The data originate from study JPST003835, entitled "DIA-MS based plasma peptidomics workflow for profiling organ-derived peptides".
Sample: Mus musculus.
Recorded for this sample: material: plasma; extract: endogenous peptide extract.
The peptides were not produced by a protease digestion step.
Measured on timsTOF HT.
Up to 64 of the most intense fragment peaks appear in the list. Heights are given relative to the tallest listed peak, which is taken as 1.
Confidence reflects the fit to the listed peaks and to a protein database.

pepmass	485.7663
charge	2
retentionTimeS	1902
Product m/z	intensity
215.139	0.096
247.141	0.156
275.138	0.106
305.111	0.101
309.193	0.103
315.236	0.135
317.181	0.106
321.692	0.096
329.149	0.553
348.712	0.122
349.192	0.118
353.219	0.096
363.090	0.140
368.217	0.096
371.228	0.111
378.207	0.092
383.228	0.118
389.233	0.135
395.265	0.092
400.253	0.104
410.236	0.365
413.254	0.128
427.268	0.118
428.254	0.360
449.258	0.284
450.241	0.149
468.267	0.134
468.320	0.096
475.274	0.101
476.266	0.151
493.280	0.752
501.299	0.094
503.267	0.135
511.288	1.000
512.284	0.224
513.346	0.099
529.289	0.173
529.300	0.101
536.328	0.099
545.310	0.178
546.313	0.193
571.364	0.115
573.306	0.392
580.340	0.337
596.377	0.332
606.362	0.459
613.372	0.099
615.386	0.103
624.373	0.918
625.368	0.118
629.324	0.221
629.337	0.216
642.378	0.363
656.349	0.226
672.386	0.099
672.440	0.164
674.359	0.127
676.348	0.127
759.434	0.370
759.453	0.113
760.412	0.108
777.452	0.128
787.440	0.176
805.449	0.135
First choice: EGLKTLYF, 75% or IKGTELYF, 5%
Different peptides fit this precursor.
Peaks accounted for (first sequence):
329.149: y2
428.254: b4
529.300: b5
642.378: b6
321.692: b6(2+)
805.449: b7
410.236: b4-H2O
511.288: b5-H2O
624.373: b6-H2O
787.440: b7-H2O
400.253: a4
777.452: a7